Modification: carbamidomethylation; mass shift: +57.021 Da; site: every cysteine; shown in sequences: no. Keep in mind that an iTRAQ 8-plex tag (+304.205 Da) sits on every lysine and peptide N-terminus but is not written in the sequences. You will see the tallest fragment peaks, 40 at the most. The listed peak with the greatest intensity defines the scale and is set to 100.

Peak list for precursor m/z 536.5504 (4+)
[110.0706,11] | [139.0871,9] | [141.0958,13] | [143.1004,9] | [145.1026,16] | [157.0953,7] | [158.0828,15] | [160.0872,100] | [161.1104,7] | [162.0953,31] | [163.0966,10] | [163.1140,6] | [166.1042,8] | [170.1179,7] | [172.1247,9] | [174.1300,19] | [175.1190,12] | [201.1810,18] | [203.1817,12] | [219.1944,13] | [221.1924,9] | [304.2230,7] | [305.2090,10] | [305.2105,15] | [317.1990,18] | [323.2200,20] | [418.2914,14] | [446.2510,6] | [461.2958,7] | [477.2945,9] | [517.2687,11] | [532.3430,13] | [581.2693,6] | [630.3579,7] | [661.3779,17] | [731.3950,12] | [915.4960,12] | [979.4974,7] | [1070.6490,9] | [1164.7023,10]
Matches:
  LNEAKPSTIATSM(ox)R	0.90
Modified residues: oxidation on M13; Cleavages seen: 6 of 13; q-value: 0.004; Protein: Eukaryotic translation initiation factor 6 (Eif6, O55135); Species: Mus musculus
Peak annotations:
m/z 175.1190: y1
m/z 581.2693: y5
m/z 979.4974: y9
m/z 418.2914: b1
m/z 532.3430: b2
m/z 661.3779: b3
m/z 1164.7023: b5
m/z 517.2687: y5-CH4SO
m/z 630.3579: y6-CH4SO
m/z 305.2105: whole tag

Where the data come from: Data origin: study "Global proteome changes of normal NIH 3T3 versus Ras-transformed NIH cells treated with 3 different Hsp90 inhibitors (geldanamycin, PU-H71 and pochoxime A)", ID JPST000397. Species sampled: Mus musculus. Experimental condition: material: cultured fibroblast cells; time: 24 h treatment; medium: DMEM with 10% fetal bovine serum; mixed in run: normal NIH-3T3 and Ras-transformed NIH-3T3 cells treated with vehicle (DMSO), geldanamycin, PU-H71 or pochoxime A. Protease: trypsin. Acquisition was done on TripleTOF 5600.